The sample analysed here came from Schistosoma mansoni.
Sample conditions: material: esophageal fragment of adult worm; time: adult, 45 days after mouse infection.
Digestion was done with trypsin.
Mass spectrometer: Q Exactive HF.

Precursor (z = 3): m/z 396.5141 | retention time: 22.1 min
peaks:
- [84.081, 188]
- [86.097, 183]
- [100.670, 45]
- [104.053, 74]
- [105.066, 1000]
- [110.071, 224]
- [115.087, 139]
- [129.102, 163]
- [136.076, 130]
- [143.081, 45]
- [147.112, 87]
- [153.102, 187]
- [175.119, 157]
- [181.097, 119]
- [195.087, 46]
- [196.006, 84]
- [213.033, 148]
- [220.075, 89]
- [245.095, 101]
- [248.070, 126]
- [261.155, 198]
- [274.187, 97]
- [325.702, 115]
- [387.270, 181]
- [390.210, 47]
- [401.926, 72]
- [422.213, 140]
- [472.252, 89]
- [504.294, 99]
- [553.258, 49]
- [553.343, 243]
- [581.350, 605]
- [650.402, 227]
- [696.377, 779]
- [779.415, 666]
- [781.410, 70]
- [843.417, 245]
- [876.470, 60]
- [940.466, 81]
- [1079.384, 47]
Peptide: SC(cam)PM(ox)N(deam)GHIVR (0.98)
Formula: C47H78N16O16S2
Monoisotopic mass: 1186.5223 Da
Mass error: -1.5 ppm
Neutral mass: 1186.520 Da
Fragment annotation: y1+ +R at 175.119 | y2+ +V at 274.187 | y3+ +I at 387.270 | y5+ +GH at 581.350 | y6+ +N(deam) at 696.377 | y7+ +M(ox) at 843.417 | y7++ at 422.213 | y8+ +P at 940.466 | b2+ +SC(cam) at 248.070 | y7-CH4SO+ at 779.415 | y7-CH4SO++ at 390.210 | y8-CH4SO+ at 876.470 | a2+ at 220.075 | GH internal at 195.087 | PM(ox) internal at 245.095 | immonium L/I at 86.097 | immonium M at 104.053 | immonium H at 110.071